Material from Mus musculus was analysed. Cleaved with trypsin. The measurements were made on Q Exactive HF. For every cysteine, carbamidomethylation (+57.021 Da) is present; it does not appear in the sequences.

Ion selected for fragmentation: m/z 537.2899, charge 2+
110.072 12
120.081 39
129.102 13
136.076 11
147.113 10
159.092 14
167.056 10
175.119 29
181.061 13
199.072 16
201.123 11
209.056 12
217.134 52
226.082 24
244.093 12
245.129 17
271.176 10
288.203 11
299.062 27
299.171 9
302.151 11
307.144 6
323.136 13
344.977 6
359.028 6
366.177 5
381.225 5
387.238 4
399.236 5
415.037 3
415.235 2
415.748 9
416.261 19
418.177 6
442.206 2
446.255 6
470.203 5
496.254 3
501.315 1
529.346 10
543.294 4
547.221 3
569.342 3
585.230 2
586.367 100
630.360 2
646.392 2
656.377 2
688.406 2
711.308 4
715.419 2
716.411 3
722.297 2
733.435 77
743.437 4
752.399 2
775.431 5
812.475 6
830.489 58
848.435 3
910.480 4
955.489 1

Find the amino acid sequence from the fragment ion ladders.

The uncharged mass of the precursor at m/z 537.2899 (2+) is 1072.565 Da.

y series, reading in from the C-terminus, initial value water plus a proton (19.018):
y1 175.119: +156.101 = R
y2 288.203: +113.084 = L/I
y3 416.261: +128.058 = Q
y4 529.346: +113.085 = L/I
y5 586.367: +57.021 = G
y6 733.435: +147.068 = F
y7 830.489: +97.054 = P
The whole peptide (MH+) lies 243.08 above the last y ion, matching a mass that would fit D + Q, or E + N, or G + W

Putting the steps together: [243.08 Da]PFGLQLR. This is not a full sequence. Any L could be I.

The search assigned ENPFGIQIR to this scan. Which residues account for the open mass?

- EN: calculated 243.086, observed 243.08
Whole peptide: calculated 1072.567 Da, measured 1072.565.

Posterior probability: 99%
Assigned peaks: 586.37 [y5] | 733.44 [y6] | 830.49 [y7] | 217.13 [internal-PF-CO] | 120.08 [imm F] | 175.12 [y1] | 226.08 [b2-H2O] | 416.26 [y3] | 245.13 [internal-PF] | 323.14 [b3-H2O] | 244.09 [b2] | 288.20 [y2] | 302.15 [internal-PFG] | 529.35 [y4] | 271.18 [y2-NH3] | 415.75 [y7^2] | 299.17 [internal-GIQ] | 470.20 [b4-H2O] | 399.24 [y3-NH3] | 543.29 [internal-PFGIQ] | 716.41 [y6-NH3] | 569.34 [y5-NH3] | 415.24 [internal-PFGI] | 656.38 [internal-PFGIQI]